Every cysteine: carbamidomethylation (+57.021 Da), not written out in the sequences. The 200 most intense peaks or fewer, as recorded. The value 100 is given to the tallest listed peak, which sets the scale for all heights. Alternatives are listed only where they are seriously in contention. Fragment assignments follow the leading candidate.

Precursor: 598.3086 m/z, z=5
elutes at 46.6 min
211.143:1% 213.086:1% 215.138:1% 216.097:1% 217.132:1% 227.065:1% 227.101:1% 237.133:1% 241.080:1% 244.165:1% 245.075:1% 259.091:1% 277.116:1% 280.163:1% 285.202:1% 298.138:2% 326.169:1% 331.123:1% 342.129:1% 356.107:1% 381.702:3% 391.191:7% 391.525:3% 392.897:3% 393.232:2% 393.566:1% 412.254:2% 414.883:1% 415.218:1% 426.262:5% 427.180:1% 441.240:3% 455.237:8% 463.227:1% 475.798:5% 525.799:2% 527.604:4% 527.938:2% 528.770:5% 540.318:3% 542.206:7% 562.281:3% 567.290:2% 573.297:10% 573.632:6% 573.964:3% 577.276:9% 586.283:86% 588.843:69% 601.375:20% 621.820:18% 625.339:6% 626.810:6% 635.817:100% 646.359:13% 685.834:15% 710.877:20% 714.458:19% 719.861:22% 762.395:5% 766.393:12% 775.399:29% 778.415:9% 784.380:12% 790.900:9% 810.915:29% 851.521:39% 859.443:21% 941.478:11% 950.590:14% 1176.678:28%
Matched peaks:
m/z 601.375: y5
m/z 714.458: y6
m/z 851.521: y7
m/z 426.262: y7(2+)
m/z 950.590: y8
m/z 475.798: y8(2+)
m/z 540.318: y9(2+)
m/z 1176.678: y10
m/z 588.843: y10(2+)
m/z 392.897: y10(3+)
m/z 646.359: y11(2+)
m/z 710.877: y12(2+)
m/z 775.399: y13(2+)
m/z 810.915: y14(2+)
m/z 859.443: y15(2+)
m/z 573.297: y15(3+)
m/z 285.202: b2
m/z 625.339: b5
m/z 762.395: b6
m/z 381.702: b6(2+)
m/z 455.237: b7(2+)
m/z 528.770: b8(2+)
m/z 586.283: b9(2+)
m/z 391.191: b9(3+)
m/z 635.817: b10(2+)
m/z 719.861: b12(2+)
m/z 784.380: b13(2+)
m/z 766.393: y13-18(2+)
m/z 577.276: b9-18(2+)
m/z 626.810: b10-18(2+)
m/z 213.086: internal DP
m/z 227.065: internal ED-18
m/z 227.101: internal PE
m/z 237.133: internal VH
m/z 241.080: internal EE-18
m/z 245.075: internal ED
m/z 259.091: internal EE
m/z 298.138: internal PAE
m/z 326.169: internal PEV
m/z 342.129: internal EDP
m/z 412.254: internal LGQL
m/z 427.180: internal PAEE
m/z 463.227: internal PEVH
m/z 542.206: internal PAEED
m/z 391.525: b9(3+) iso1
m/z 393.232: y10(3+) iso1
m/z 393.566: y10(3+) iso2
m/z 573.632: y15(3+) iso1
m/z 573.964: y15(3+) iso2
Match: RKPQDHFFDVPAEEDPEVHLGQLKR
Assignment confidence: confident
Mods: none
Formula: C133H203N39O40
Calculated monoisotopic mass: 2986.5050 Da
Precursor error: +0.6 ppm
Cleavages seen: 17 of 24
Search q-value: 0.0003
Precursor neutral mass: 2986.507 Da

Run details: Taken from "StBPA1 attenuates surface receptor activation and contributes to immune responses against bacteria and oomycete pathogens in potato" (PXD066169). The sample analysed here came from Solanum tuberosum. The sample: material: recombinant protein (GST-StBPA) in vitro kinase reaction; treatment: MBP-StBAK1 kinase domain. Digestion: trypsin. The spectra were recorded on Q Exactive.